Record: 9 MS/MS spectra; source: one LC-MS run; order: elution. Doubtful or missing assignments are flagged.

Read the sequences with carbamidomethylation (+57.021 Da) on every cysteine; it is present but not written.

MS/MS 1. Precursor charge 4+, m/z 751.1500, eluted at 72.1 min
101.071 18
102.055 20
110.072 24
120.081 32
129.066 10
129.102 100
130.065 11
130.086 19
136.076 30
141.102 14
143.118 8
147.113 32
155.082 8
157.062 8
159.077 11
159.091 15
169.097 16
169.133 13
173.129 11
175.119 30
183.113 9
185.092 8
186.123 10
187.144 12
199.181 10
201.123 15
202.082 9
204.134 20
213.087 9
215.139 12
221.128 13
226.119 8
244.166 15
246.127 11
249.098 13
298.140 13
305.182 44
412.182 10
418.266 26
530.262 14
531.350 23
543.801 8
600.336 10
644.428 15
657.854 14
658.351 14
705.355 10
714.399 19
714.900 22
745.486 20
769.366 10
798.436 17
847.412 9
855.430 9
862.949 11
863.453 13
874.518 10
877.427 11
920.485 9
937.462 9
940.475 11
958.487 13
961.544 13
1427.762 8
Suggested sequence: KIREESNTKIDLPAEN[Deamidated]SNSETIIITGK (0.65); KIREESNTKIDLPAENSN[Deamidated]SETIIITGK (0.15); KIREESNTKIDLPAENSNSETIIITGK isolated at M+1 (0.15)
Peak identities under the best match: {"y1-H2O": 129.10, "y3": 305.18, "y1": 147.11, "y4": 418.27, "y5": 531.35, "b12^2+ isotope": 714.90, "y2": 204.13, "imm(E)": 102.06, "y7": 745.49, "y1-NH3": 130.09, "b12^2+": 714.40, "b14^2+": 798.44, "y4-NH3^2+": 201.12, "y6": 644.43, "b11^2+ isotope": 658.35, "b11^2+": 657.85, "b15^2+ isotope": 863.45, "y9": 961.54, "b8": 958.49, "internal-PAE": 298.14, "b15^2+": 862.95, "b8-H2O": 940.48, "b10^2+": 600.34, "y2-H2O": 186.12, "y8": 874.52, "b16^2+": 920.49, "b12": 1427.76, "b9^2+": 543.80}

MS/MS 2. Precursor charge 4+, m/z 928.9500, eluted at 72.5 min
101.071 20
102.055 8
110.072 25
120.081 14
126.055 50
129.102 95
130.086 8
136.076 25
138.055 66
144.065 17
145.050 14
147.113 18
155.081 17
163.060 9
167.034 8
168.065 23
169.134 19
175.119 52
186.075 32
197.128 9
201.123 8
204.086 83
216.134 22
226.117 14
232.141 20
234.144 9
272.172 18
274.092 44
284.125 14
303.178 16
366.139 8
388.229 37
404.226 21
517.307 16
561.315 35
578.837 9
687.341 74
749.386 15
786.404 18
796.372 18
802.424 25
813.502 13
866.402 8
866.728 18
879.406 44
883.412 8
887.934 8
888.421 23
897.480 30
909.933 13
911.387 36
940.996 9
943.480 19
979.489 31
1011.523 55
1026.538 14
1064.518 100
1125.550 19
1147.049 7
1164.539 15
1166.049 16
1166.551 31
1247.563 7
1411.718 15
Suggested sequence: ATEETGQAQSGQANCQGLSPVSVASKNPQVPSDGGVR isolated at M+1 (0.85)
Peak identities: {"y7": 687.34, "y10": 1011.52, "y1": 175.12, "y4": 388.23, "y18^2+": 897.48, "imm(Q)": 101.07, "y11": 1125.55, "y8": 786.40, "b2-H2O": 155.08, "y14": 1411.72, "b3-H2O": 284.13, "y19^2+": 941.00, "imm(E)": 102.06}

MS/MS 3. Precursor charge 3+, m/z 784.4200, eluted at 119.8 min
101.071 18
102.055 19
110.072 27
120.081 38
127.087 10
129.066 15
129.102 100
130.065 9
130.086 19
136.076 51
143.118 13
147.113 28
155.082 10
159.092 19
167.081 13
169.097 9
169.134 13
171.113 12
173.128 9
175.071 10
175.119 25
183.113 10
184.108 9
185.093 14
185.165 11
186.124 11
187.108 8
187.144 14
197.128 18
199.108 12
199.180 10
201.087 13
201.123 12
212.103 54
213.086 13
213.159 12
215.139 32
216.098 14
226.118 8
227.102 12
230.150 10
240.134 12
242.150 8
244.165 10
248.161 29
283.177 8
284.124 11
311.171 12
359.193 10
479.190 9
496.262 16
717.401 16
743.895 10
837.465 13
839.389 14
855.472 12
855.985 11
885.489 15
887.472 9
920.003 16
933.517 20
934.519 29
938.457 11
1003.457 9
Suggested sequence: DSPNVEAAHLARPIYGLAVETK (0.60)
Peak identities: {"y1-H2O": 129.10, "imm(Y)": 136.08, "y2": 248.16, "y1": 147.11, "imm(H)": 110.07, "imm(E)": 102.06, "y1-NH3": 130.09, "y17^2+": 920.00, "y7": 717.40, "y16^2+": 855.47, "internal-PNV": 311.17, "y2-H2O": 230.15, "a2": 175.07, "y3-H2O": 359.19, "internal-GLA": 242.15}

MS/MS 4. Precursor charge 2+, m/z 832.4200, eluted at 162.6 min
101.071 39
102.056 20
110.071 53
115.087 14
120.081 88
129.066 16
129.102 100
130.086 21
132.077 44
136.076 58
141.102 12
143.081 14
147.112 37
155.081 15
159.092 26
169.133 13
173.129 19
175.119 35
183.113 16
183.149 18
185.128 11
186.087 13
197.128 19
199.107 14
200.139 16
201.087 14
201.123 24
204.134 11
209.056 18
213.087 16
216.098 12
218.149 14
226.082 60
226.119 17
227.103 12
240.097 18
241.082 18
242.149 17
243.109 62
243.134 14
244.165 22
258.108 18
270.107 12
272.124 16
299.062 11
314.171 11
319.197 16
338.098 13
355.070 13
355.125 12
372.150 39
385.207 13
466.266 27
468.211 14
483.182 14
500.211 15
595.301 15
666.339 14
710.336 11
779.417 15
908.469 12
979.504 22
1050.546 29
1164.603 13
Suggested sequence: NQEQLAAELAEFTAK isolated at M+1 (0.90)
Peak identities: {"y1-H2O": 129.10, "imm(F)": 120.08, "b2": 243.11, "b2-NH3": 226.08, "b3": 372.15, "imm(Q)": 101.07, "y1": 147.11, "y10": 1050.55, "y4": 466.27, "y2-NH3": 201.12, "y9": 979.50, "y1-NH3": 130.09, "imm(E)": 102.06, "y2-H2O": 200.14, "internal-AAE": 272.12, "y3": 319.20, "b4": 500.21, "y5": 595.30, "y7": 779.42, "y2": 218.15, "y6": 666.34, "b4-NH3": 483.18, "internal-LAAE": 385.21, "b3-NH3": 355.13, "y8": 908.47, "internal-AEL": 314.17}

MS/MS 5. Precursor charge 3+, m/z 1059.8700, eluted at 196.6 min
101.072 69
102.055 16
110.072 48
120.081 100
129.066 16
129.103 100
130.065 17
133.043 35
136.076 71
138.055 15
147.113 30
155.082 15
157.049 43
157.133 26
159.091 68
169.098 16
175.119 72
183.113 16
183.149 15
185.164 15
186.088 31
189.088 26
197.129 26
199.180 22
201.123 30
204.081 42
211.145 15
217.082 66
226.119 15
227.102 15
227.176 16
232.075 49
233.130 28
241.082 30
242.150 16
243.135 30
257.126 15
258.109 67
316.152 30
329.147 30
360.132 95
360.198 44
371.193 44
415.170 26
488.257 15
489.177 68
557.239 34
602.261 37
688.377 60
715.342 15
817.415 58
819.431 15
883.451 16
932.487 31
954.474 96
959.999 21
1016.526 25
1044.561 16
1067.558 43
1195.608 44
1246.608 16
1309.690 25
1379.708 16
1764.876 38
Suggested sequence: CAQELLLANNWVGAQEALQLHESLQGQR isolated at M+1 (0.85)
Peak identities: {"y8": 954.47, "b3": 360.13, "y1": 175.12, "imm(Q)": 101.07, "imm(W)": 159.09, "b4": 489.18, "internal-QE": 258.11, "internal-ES": 217.08, "y6": 688.38, "y7": 817.42, "b2": 232.08, "imm(H)": 110.07, "y3": 360.20, "internal-QEL": 371.19, "y10": 1195.61, "y9": 1067.56, "a2": 204.08, "b5": 602.26, "a1": 133.04, "y17^2+": 932.49, "internal-AN": 186.09, "internal-SL": 201.12, "internal-EL": 243.14, "internal-AQE": 329.15, "internal-NNW": 415.17, "internal-ES-CO": 189.09, "y18-H2O^2+": 1016.53, "internal-LL-CO": 199.18, "internal-GA": 129.07, "imm(E)": 102.06, "internal-SL-H2O": 183.11, "internal-LQ": 242.15, "internal-LL": 227.18, "y4": 488.26, "b6": 715.34, "internal-GAQ": 257.13}

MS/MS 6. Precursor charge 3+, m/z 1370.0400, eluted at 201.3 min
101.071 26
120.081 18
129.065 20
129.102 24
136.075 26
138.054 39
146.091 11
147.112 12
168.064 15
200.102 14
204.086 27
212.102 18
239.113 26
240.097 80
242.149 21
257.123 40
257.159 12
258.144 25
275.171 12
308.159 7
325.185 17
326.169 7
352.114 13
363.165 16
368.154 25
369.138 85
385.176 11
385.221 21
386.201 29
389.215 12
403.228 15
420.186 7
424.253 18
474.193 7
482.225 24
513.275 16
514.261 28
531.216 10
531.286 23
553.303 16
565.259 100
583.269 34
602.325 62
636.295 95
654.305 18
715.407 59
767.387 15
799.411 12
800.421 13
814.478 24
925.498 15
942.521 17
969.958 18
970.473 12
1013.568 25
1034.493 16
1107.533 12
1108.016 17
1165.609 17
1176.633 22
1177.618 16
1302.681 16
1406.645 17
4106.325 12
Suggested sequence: [Carbamyl]-QQELTALYQMQHLQYQQFLIQQQYAQVLAQQQK (0.90)
Peak identities: {"y5": 602.33, "y6": 715.41, "y3-NH3": 386.20, "y4-NH3": 514.26, "imm(Q)": 101.07, "imm(Y)": 136.08, "y9": 1013.57, "y2-NH3": 258.14, "y7": 814.48, "y1-H2O": 129.10, "y4": 531.29, "y10": 1176.63, "imm(F)": 120.08, "y4-H2O": 513.28, "internal-QYA": 363.17, "y8-NH3": 925.50, "y3": 403.23, "y1": 147.11, "y2": 275.17, "internal-QFL": 389.22, "y2-H2O": 257.16, "internal-QYQ": 420.19}

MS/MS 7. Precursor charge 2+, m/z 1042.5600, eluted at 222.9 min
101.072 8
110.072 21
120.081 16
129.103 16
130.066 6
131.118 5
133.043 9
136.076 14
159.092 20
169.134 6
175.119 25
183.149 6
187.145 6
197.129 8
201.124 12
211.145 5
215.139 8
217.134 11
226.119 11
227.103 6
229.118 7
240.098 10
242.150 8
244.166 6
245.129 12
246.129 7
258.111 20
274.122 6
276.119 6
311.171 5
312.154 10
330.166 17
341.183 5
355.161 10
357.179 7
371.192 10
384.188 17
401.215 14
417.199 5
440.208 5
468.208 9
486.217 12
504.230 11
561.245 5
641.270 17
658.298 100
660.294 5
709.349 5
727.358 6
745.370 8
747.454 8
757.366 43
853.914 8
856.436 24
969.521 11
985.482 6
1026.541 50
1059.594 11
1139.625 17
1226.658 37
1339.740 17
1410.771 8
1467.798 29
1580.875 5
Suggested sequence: SSTLDIGALSLGLVVPCPER (0.99)
Peak identities: {"y5": 658.30, "y9": 1026.54, "y6": 757.37, "y11": 1226.66, "y14": 1467.80, "y1": 175.12, "y7": 856.44, "b3-H2O": 258.11, "internal-TLD": 330.17, "y10": 1139.63, "y12": 1339.74, "y5-NH3": 641.27, "y3-NH3": 384.19, "y3": 401.22, "b5-H2O": 486.22, "internal-LS": 201.12, "b5": 504.23, "y8": 969.52, "b4-H2O": 371.19, "internal-TLD-H2O": 312.15, "imm(C(cam))": 133.04, "internal-VP": 197.13, "y13": 1410.77, "b8": 745.37, "internal-TL": 215.14, "internal-IGA": 242.15, "internal-DIGA": 357.18, "internal-LD": 229.12, "b8-H2O": 727.36, "internal-TL-CO": 187.15, "b3": 276.12, "internal-PE": 227.10, "internal-VP-CO": 169.13, "y4": 561.25, "y15": 1580.88, "internal-STLD": 417.20}

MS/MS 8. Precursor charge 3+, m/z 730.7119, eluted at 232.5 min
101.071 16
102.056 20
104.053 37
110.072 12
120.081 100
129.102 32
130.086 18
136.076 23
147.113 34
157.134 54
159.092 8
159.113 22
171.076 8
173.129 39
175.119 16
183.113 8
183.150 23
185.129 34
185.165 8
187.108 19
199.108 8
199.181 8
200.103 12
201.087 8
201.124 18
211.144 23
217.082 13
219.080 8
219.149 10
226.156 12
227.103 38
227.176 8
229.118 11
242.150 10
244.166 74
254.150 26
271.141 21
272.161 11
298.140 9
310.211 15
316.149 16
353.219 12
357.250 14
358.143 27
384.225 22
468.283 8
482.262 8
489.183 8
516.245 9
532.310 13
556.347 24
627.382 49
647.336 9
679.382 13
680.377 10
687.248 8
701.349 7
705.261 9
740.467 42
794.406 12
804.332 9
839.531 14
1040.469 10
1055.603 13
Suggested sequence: ALSVEFPEMMSEVIAAQLPK (0.99)
Peak identities: {"imm(F)": 120.08, "y2": 244.17, "a2": 157.13, "y6": 627.38, "y7": 740.47, "internal-LS-CO": 173.13, "internal-PE": 227.10, "imm(M)": 104.05, "b2": 185.13, "y1": 147.11, "y1-H2O": 129.10, "internal-PEM": 358.14, "b3-H2O": 254.15, "y5": 556.35, "internal-LP-CO": 183.15, "internal-LP": 211.14, "internal-SV-CO": 159.11, "internal-IAAQ": 384.23, "internal-AAQ": 271.14, "imm(E)": 102.06, "internal-SV": 187.11, "y1-NH3": 130.09, "internal-LS": 201.12, "imm(Q)": 101.07, "internal-SVE": 316.15, "y8": 839.53, "y3": 357.25, "internal-SE": 217.08, "y10": 1055.60, "internal-AQ": 200.10, "y2-H2O": 226.16, "b4-H2O": 353.22, "b3": 272.16, "internal-VE": 229.12, "internal-QL": 242.15, "internal-SVE-H2O": 298.14, "b6": 647.34, "internal-PEMMSE": 705.26, "internal-MS": 219.08, "internal-PEMM": 489.18, "internal-LS-H2O": 183.11, "internal-PE-CO": 199.11, "b5-H2O": 482.26, "y4-NH3": 468.28}

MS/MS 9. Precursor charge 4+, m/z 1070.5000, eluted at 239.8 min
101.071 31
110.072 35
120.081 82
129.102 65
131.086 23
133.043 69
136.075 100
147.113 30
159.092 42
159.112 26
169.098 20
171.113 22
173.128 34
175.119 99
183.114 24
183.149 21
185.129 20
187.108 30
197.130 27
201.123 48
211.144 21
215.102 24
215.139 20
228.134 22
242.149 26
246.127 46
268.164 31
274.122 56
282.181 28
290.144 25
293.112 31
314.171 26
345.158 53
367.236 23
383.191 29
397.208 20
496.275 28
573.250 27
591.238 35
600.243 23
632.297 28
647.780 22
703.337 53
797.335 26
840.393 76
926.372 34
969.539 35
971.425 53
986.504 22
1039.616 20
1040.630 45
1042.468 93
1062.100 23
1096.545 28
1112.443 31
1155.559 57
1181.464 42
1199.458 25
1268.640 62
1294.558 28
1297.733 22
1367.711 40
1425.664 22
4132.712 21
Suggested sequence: SVNEHTEEGESLLCLACSAGYYELAQVLLAMHANVEDR (0.90)
Peak identities: {"imm(Y)": 136.08, "y1": 175.12, "y9": 1042.47, "y7": 840.39, "imm(C(cam))": 133.04, "y11": 1268.64, "y10": 1155.56, "internal-LC": 274.12, "y8": 971.43, "internal-CLA": 345.16, "y6": 703.34, "internal-SL": 201.12, "internal-LC-CO": 246.13, "b11-H2O": 1181.46, "y12": 1367.71, "b11-H2O^2+": 591.24, "imm(H)": 110.07, "b8": 926.37, "internal-SL-CO": 173.13, "internal-YE": 293.11, "imm(Q)": 101.07, "b10": 1112.44, "b2": 187.11, "y5": 632.30, "y19^2+": 1096.55, "b12-H2O": 1294.56, "b7": 797.34, "internal-ELA": 314.17, "a2": 159.11, "b11": 1199.46, "y2": 290.14, "internal-SL-H2O": 183.11, "b11^2+": 600.24, "internal-QV": 228.13, "y17^2+": 986.50, "b12-H2O^2+": 647.78, "b13": 1425.66, "b2-H2O": 169.10, "internal-LA": 185.13}

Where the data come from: The sample is from Homo sapiens. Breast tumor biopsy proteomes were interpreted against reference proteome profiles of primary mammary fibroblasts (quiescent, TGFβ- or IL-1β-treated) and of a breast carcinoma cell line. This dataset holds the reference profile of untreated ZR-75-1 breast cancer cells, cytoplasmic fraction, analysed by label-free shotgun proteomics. Conditions of this sample: strain: ZR-75-1; material: cultured breast cancer cells; health: breast carcinoma cell line; method: label-free LC-MS/MS, Q Exactive. The proteins had been digested by trypsin. The method of fragmentation was HCD.